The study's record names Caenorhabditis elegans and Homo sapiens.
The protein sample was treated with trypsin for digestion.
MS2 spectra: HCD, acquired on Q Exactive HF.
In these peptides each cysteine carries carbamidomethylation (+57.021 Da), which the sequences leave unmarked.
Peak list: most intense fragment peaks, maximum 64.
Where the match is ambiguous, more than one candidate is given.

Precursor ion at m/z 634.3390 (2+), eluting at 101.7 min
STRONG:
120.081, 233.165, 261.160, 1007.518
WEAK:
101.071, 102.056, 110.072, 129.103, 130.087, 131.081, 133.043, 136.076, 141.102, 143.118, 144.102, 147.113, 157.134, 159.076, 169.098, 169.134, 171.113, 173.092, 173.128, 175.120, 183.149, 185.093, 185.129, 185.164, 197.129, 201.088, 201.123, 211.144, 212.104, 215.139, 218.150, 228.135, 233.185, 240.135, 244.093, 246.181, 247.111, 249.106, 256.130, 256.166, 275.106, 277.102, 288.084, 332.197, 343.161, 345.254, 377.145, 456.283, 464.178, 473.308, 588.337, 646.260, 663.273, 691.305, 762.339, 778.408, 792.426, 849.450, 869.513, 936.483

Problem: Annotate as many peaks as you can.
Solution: 147.113: y1, 246.181: y2, 473.308: y4, 588.337: y5, 792.426: y7, 849.450: y8, 936.483: y9, 1007.518: y10, 261.160: b2, 332.197: b3, 129.103: y1-18, 130.087: y1-17, 456.283: y4-17, 233.165: a2, 131.081: internal-AS-28, 157.134: internal-IA-28, 159.076: internal-AS, 185.129: internal-IA, 228.135: internal-QV, 244.093: internal-DQ, 343.161: internal-DQV, 377.145: internal-GGFD, 101.071: Q immonium, 120.081: F immonium

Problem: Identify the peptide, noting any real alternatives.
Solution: FIASGGFDQVVK [99%]

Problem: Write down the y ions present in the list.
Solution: y1, y2, y4, y5, y7, y8, y9 and y10.